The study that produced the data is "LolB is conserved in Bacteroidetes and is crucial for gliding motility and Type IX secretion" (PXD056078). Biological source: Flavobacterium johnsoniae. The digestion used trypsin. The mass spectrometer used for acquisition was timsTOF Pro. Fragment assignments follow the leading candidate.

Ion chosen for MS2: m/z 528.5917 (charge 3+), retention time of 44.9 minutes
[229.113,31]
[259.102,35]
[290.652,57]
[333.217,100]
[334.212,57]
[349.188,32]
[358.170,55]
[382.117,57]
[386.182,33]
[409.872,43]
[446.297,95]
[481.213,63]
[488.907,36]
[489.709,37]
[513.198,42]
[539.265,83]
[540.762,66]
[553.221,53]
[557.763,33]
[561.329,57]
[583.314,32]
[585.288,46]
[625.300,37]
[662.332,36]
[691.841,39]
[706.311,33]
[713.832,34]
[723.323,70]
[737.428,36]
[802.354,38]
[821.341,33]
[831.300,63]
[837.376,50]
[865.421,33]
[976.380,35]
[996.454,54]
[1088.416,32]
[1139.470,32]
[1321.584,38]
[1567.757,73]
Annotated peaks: 333.22: y3 +SVK, 446.30: y4 +L, 561.33: y5 +D, 691.84: y12++, 259.10: b3 +SNG, 358.17: b4 +V, 723.32: b7 +ILD(+23.96), 837.38: b8 +N, 706.31: b7-NH3, 1321.58: b12-NH3
ID: SNGVILDNWDLSVK + an aluminium ion in place of three protons (+23.958 Da) (site open)
Confidence in the match: fairly confident, 90%
Lower-ranked matches: none
Protein: Chemotaxis protein MotB (SAMN05444388_11065, A0A1M5SNU0); Protein positions: 194-207; Taxon: Flavobacterium johnsoniae; Neutral mass: 1582.753 Da